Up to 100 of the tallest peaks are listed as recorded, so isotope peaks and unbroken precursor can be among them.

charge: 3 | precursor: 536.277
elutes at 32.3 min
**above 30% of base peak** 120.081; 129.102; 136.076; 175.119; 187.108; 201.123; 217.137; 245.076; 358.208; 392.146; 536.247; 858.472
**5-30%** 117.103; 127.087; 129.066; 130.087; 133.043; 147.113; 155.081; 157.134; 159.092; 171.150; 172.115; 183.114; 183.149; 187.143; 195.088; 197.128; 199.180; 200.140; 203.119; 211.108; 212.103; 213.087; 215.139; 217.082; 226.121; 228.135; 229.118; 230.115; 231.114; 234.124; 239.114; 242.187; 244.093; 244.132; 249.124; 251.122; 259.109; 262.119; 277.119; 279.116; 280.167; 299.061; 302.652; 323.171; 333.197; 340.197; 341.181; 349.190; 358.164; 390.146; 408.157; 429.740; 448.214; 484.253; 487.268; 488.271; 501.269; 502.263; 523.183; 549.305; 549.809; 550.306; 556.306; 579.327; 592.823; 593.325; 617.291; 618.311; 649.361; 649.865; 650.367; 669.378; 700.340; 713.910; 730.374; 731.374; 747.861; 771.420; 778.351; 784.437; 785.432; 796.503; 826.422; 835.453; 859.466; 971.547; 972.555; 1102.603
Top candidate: IDEFMIKLDGSPNK, probability 0.99
Bonds covered: 10 of 13; Protein match: Enolase (EmuJ_000514200, A0A068Y6F2); Species: Echinococcus multilocularis; Order taken from the database: I1-D2, G10-S11, P12-N13
Ion assignments: 120.08 = imm(F), 129.10 = y1-H2O, 130.09 = y1-NH3, 147.11 = y1, 201.12 = a2, 211.11 = b2-H2O, 229.12 = b2, 244.13 = y2-NH3, 340.20 = y3-H2O, 341.18 = y3-NH3, 358.16 = b3, 358.21 = y3, 390.15 = internal EFM-H2O, 392.15 = internal DEF, 408.16 = internal EFM, 429.74 = y8²⁺, 484.25 = y5-H2O, 502.26 = y5, 617.29 = y6, 730.37 = y7, 731.37 = y7 isotope, 858.47 = y8, 971.55 = y9, 972.56 = y9 isotope, 1102.60 = y10

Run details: Species sampled: Echinococcus multilocularis. Vesicle tissue lysed in 8 M urea, reduced, alkylated, short SDS-PAGE, lane cut into five slices, in-gel trypsin digestion; nanoLC C18 40-min gradient on Q Exactive, data-dependent top-10 label-free acquisition. Sample conditions: material: metacestode vesicle tissue; method: nanoLC C18, Q Exactive, data-dependent label-free. The digest was prepared with trypsin. How were the ions fragmented? By HCD.